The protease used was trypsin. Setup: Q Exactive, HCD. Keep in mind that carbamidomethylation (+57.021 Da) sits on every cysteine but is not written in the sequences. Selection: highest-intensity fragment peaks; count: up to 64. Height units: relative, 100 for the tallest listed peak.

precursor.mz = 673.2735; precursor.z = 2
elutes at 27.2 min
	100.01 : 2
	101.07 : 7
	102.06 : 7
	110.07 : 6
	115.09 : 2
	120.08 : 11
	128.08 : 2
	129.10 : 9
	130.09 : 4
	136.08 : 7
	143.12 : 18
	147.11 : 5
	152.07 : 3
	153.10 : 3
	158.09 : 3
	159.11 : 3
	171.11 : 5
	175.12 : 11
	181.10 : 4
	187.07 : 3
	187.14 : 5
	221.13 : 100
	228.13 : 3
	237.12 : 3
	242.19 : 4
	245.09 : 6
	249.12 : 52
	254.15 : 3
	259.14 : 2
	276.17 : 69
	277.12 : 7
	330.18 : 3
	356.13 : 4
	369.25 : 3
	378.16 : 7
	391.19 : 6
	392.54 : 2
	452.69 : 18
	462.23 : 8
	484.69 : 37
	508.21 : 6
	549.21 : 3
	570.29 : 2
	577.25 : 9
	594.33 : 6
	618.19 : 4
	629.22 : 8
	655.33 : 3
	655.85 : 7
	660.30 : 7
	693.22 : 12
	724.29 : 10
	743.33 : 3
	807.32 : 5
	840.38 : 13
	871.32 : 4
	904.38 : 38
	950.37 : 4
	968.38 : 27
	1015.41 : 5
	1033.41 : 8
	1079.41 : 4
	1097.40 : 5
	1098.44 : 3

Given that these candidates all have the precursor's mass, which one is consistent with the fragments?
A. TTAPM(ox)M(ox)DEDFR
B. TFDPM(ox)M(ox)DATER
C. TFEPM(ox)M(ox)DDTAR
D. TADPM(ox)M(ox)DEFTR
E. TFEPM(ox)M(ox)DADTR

Select E (TFEPM(ox)M(ox)DADTR). For the b and y ions, the match counts are 1 for A, 4 for B, 11 for C, 2 for D and 13 for E.

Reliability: 99%
Marked peaks: y1 +R at 175.12, y2 +T at 276.17, y3 +D at 391.19, y4 +A at 462.23, y5 +D at 577.25, y6 +M(ox) at 724.29, y7 +M(ox) at 871.32, y8 +P at 968.38, y8++ at 484.69, y9 +E at 1097.40, y9++ at 549.21, b2 +TF at 249.12, b3 +E at 378.16, y1-NH3 at 158.09, y2-NH3 at 259.14, y6-CH4SO at 660.30, y8-CH4SO at 904.38, y8-H2O at 950.37, y8-CH4SO++ at 452.69, y9-H2O at 1079.41, a2 at 221.13, internal DA at 187.07, internal PM(ox) at 245.09, internal FE at 277.12, internal PM(ox)M(ox)DAD at 693.22, imm. E at 102.06, imm. F at 120.08